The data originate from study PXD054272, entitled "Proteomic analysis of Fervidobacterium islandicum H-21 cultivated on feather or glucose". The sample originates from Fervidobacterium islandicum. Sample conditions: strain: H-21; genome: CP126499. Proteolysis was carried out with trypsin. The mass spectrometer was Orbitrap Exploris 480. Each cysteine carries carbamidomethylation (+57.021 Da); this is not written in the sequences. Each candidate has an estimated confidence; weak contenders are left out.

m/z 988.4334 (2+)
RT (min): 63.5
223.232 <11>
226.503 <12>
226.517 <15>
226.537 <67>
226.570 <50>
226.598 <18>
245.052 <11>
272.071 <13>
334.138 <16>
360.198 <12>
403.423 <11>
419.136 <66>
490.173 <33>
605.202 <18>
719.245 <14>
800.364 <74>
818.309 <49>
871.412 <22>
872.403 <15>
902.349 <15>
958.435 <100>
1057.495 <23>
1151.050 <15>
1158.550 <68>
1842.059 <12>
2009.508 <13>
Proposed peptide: (pyro)-QCFADNVTVSAPNNDNAR - 0.99
Error: +1.6 ppm | Cleavages seen: 11 of 17 | Protein match: GLUG domain-containing protein (NA23_10010, A0AAI8GDW1) | Species: Fervidobacterium islandicum | Measured neutral mass: 1974.852 Da | Order not shown by the fragments: Q1-C2, P12-D15, N16-R18
Marked peaks: y3 at 360.20, y7 at 800.36, y8 at 871.41, y9 at 958.44, y10 at 1057.50, y11 at 1158.55, b2 at 272.07, b3 at 419.14, b4 at 490.17, b5 at 605.20, b6 at 719.25, b7 at 818.31, FAD internal at 334.14